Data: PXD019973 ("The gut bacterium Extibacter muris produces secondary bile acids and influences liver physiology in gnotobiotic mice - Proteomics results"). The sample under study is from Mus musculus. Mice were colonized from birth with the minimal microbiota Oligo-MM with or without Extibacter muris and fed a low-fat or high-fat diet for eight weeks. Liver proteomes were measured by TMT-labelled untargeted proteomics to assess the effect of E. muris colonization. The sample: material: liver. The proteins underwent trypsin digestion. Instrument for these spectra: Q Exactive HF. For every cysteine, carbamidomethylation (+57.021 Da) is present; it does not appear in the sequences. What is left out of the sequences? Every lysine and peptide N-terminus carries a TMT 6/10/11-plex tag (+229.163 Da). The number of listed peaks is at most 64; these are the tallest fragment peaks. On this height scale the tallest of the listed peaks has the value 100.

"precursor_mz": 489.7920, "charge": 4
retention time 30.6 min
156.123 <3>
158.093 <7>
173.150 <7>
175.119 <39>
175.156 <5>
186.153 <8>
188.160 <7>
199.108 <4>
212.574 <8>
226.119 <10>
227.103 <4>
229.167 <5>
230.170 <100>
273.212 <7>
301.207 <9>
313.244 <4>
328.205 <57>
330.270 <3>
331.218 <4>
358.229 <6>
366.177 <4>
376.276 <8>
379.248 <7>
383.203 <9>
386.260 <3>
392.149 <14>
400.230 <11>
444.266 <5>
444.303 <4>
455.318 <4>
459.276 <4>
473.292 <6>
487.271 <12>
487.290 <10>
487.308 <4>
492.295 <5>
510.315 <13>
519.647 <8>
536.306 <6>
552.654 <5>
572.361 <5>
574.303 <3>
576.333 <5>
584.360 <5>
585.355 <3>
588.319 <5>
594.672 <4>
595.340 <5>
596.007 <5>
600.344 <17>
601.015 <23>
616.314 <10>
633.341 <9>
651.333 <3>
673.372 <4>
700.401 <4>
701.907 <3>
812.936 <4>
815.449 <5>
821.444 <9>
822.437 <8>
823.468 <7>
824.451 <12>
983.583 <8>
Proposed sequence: AGEEKPEKPQR
Certainty: 0.99
Also possible: none found
Molecular formula: C77[13C]12H149N20[15N]3O25; Error: -1.0 ppm; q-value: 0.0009; Taxon: Mus musculus; Measured neutral mass: 1955.139 Da
Ions assigned:
175.119: y_1
400.230: y_3
379.248: y_4²⁺
983.583: y_6
492.295: y_6²⁺
552.654: y_10³⁺
301.207: b_1
358.229: b_2
487.271: b_3
616.314: b_4
487.290: b_5²⁺
519.647: b_8³⁺
158.093: y_1-NH3
383.203: y_3-NH3
273.212: a_1
459.276: a_3
588.319: a_4
584.360: int. EKP
673.372: int. GEEK
230.170: tag ion